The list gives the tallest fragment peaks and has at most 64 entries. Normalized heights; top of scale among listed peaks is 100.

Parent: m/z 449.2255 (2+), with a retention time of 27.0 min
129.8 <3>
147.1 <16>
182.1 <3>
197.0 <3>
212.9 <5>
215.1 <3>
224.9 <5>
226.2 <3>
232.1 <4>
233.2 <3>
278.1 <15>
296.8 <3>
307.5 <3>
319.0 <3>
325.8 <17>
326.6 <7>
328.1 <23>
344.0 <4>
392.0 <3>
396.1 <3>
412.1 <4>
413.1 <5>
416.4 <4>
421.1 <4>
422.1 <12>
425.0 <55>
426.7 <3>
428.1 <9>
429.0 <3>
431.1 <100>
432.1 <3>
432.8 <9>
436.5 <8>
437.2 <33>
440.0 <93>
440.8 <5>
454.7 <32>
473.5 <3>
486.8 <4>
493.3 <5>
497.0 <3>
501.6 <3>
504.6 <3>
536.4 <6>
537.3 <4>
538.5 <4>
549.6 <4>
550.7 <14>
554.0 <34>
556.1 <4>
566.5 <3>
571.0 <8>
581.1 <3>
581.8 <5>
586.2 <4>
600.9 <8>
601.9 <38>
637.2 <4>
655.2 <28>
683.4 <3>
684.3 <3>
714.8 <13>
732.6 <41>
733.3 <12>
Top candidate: ELTEFMK - 98%
Formula: C40H64N8O13S | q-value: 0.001 | Protein match: Phosphoserine aminotransferase (serC, A0A2T5IN74) | Neutral mass: 896.436 Da | Order not fixed by the main ion series: E1-L2
Peaks accounted for: 147.1 (y1), 278.1 (y2), 425.0 (y3), 554.0 (y4), 655.2 (y5), 328.1 (y5²⁺), 344.0 (b3), 637.2 (y5-H2O), 733.3 (b6-H2O), 215.1 (a2), 440.0 (prec-H2O²⁺)

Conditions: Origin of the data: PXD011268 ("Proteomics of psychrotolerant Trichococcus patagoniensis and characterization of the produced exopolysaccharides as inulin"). Species of origin: Trichococcus patagoniensis. Experimental condition: strain: DSM 18806T; material: cells; treatment: growth at 0 °C; extract: French press lysate, in-gel tryptic digest; fraction: gel slice c. The sample was digested using trypsin. Measured on LTQ Orbitrap (CID). The fragment scans are low resolution (about ±0.5 m/z).